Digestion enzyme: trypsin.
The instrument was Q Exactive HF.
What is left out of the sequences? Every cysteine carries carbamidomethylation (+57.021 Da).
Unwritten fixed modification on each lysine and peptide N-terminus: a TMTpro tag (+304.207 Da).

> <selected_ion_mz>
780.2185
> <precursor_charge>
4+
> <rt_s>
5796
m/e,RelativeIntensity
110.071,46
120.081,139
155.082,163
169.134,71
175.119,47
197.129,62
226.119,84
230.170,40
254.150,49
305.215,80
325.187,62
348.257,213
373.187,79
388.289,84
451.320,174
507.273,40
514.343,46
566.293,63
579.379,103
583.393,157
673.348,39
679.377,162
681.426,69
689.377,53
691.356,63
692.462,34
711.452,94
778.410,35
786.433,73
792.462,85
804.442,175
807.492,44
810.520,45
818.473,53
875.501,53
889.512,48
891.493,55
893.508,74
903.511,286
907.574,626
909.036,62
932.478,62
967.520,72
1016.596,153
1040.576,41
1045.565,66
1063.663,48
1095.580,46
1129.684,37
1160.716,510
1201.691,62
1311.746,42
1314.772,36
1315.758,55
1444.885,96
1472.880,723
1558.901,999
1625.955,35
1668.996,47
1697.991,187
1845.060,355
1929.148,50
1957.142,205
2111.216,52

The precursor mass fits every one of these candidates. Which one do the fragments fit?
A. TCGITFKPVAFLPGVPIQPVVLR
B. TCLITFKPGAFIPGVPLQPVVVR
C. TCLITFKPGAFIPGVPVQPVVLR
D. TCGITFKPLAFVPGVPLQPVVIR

TCLITFKPGAFIPGVPVQPVVLR, labeled C. Counting the matched b and y ions gives 4 for A, 13 for B, 15 for C and 6 for D.

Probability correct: 99%
What each peak is:
mz,ion
120.081,immonium F
155.082,int. PG
169.134,int. VP-CO
175.119,y1
197.129,int. VP
226.119,int. QP
254.150,int. PGV
305.215,whole tag
325.187,int. PVQ
373.187,int. PGAF
566.293,b2
583.393,y5
679.377,b3
681.426,int. TFK
711.452,y6
792.462,b4
810.520,y7
875.501,b5-H2O
893.508,b5
907.574,y8
1040.576,b6
1063.663,y10
1160.716,y11
1444.885,a7
1472.880,b7
1697.991,b10
1845.060,b11